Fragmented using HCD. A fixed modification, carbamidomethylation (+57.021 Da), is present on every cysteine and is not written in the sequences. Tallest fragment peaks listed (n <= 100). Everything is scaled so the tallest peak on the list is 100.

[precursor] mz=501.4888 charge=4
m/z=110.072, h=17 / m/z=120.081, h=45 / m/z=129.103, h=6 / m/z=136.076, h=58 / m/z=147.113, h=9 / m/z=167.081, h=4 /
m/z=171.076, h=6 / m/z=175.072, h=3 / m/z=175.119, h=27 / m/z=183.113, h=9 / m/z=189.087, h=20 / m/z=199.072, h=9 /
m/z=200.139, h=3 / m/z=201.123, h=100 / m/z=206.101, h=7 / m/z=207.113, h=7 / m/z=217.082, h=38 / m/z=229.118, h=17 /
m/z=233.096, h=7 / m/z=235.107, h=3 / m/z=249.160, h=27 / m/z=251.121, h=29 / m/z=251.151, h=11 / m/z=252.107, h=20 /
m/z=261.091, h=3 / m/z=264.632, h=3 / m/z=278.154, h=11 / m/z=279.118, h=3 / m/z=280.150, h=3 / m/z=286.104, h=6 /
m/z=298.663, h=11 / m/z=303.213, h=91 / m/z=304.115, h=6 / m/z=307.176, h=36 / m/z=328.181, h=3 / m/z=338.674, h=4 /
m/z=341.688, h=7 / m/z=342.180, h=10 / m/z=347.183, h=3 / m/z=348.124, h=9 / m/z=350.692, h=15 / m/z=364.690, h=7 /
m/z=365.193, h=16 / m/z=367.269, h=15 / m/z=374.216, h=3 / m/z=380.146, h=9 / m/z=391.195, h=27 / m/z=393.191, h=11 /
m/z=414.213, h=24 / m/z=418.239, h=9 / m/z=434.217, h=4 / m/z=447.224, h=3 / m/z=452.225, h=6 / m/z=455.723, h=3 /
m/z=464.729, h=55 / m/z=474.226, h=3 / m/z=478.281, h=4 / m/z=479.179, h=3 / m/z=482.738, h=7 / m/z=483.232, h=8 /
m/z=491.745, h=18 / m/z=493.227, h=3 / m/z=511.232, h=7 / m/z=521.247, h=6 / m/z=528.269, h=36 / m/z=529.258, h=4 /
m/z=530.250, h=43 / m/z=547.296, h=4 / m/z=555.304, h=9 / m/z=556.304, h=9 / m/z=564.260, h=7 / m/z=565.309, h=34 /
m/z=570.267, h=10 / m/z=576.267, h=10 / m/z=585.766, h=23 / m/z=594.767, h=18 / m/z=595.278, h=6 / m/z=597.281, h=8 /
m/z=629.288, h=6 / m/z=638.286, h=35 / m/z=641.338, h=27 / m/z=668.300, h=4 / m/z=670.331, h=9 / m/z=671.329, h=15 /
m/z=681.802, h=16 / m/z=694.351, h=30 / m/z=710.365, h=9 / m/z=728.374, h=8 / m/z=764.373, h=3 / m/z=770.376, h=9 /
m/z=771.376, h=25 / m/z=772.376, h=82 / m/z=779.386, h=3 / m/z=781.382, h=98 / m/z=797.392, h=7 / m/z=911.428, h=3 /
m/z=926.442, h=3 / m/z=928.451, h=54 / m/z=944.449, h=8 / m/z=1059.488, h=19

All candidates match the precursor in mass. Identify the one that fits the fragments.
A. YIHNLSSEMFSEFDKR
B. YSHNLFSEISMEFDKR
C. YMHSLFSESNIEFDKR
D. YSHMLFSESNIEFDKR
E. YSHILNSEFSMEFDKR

A, i.e. YIHNLSSEMFSEFDKR.

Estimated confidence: very strong, 99%
Identified fragments: imm. H at 110.072 | imm. F at 120.081 | imm. Y at 136.076 | SS internal at 175.072 | y1 at 175.119 | LS-H2O internal at 183.113 | SE-CO internal at 189.087 | SE-H2O internal at 199.072 | LS internal at 201.123 | FS-CO internal at 207.113 | SE internal at 217.082 | EM-CO internal at 233.096 | FS internal at 235.107 | a2 at 249.160 | MF-CO internal at 251.121 | IH internal at 251.151 | HN internal at 252.107 | EM internal at 261.091 | b4++ at 264.632 | MF internal at 279.118 | SSE-H2O internal at 286.104 | y2 at 303.213 | SSE internal at 304.115 | y5-H2O++ at 338.674 | SEM internal at 348.124 | b6++ at 364.690 | IHN internal at 365.193 | y6++ at 391.195 | b3 at 414.213 | y3 at 418.239 | HNLS internal at 452.225 | y7-H2O++ at 455.723 | y7++ at 464.729 | SEFD internal at 479.179 | b4-NH3 at 511.232 | y8-H2O++ at 521.247 | y8++ at 530.250 | y4-H2O at 547.296 | y4 at 565.309 | y14+++ at 576.267 | y9-H2O++ at 585.766 | y9++ at 594.767 | y10++ at 638.286 | b5 at 641.338 | y11++ at 681.802 | y5 at 694.351 | b6-H2O at 710.365 | b6 at 728.374 | y6 at 781.382 | b7-H2O at 797.392 | y7-NH3 at 911.428 | b8-H2O at 926.442 | y7 at 928.451 | b8 at 944.449 | y8 at 1059.488